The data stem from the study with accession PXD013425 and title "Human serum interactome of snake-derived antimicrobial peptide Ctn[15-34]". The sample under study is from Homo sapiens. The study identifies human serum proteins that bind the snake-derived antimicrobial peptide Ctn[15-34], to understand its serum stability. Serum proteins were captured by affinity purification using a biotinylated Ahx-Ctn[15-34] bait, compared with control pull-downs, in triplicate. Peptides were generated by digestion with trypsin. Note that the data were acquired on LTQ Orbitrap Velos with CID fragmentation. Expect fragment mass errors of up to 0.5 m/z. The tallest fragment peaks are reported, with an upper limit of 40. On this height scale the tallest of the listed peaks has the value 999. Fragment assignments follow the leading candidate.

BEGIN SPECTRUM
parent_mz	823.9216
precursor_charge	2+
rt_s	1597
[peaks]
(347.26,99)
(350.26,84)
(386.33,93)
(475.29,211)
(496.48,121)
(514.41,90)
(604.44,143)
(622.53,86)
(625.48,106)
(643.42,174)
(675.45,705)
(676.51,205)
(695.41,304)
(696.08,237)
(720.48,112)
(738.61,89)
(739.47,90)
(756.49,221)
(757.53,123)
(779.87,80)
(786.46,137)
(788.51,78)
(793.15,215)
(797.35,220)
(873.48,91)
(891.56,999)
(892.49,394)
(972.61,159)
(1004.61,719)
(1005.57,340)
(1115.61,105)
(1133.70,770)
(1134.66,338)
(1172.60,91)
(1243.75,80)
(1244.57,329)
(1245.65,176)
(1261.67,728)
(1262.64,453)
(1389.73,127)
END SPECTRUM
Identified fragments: {"347.26": "y3", "475.29": "y4", "604.44": "y5", "675.45": "y6", "891.56": "y8", "1004.61": "y9", "1133.70": "y10", "1261.67": "y11", "1389.73": "y12", "695.41": "y12^2", "386.33": "b3", "514.41": "b4", "643.42": "b5", "756.49": "b6", "972.61": "b8", "1172.60": "b10", "786.46": "y7-H2O", "873.48": "y8-H2O", "1115.61": "y10-H2O", "1243.75": "y11-H2O", "622.53": "y11-H2O^2", "496.48": "b4-H2O", "625.48": "b5-H2O", "738.61": "b6-H2O", "739.47": "b6-NH3", "676.51": "y6 13C", "757.53": "b6 13C", "892.49": "y8 13C", "1005.57": "y9 13C", "1134.66": "y10 13C", "1262.64": "y11 13C"}
Proposed peptide: [Formyl]-TKKQELSEAEQATR
ID confidence: low, 55%
Not ruled out: T[Formyl]KKQELSEAEQATR, very low, 25%; TK[Formyl]KQELSEAEQATR, very low, 10%
Positional isomers that this scan does not fully resolve.
Species: Homo sapiens